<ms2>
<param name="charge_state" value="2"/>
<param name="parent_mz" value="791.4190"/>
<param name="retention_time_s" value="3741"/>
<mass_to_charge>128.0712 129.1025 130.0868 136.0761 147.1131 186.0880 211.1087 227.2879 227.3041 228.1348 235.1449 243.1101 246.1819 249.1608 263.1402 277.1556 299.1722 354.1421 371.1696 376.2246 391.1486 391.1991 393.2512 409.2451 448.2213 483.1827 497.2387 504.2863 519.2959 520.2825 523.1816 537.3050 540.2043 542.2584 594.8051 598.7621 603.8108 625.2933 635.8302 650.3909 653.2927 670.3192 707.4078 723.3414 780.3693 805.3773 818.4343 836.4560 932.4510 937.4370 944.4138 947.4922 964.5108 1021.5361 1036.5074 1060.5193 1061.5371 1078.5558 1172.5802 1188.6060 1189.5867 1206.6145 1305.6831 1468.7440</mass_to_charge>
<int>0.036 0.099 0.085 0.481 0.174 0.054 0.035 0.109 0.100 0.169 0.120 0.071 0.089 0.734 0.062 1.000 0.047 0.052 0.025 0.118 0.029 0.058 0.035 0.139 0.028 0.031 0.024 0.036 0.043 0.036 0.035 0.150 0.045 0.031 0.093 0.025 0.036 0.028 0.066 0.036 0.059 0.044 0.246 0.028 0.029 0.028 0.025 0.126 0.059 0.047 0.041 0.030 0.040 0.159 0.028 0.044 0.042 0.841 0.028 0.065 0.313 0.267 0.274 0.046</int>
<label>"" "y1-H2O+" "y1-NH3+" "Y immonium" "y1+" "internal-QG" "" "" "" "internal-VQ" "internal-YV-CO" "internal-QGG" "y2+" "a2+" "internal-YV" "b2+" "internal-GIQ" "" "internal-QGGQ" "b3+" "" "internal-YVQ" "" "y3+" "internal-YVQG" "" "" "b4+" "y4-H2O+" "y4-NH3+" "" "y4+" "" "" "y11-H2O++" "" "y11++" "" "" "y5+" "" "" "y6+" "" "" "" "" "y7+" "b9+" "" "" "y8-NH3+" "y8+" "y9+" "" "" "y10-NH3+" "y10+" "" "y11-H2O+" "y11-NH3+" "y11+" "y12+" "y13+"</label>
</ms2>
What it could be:
1. IYVQGGQEGIQYVK (confidence 99%)
PTMs: none
Formula: C72H112N18O22
Mass error: +2.3 ppm
Intensity explained: 86%
Bonds covered: 13 of 13

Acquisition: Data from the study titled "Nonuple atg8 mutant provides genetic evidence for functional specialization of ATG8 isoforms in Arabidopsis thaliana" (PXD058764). The analysed material came from Arabidopsis thaliana. Sample conditions: strain: Col-0; material: seedlings, 7-day-old; extract: streptavidin pull-down of biotinylated proteins, on-bead trypsin digest. Proteins were proteolysed with trypsin. MS2 spectra: HCD, acquired on Orbitrap Exploris 480.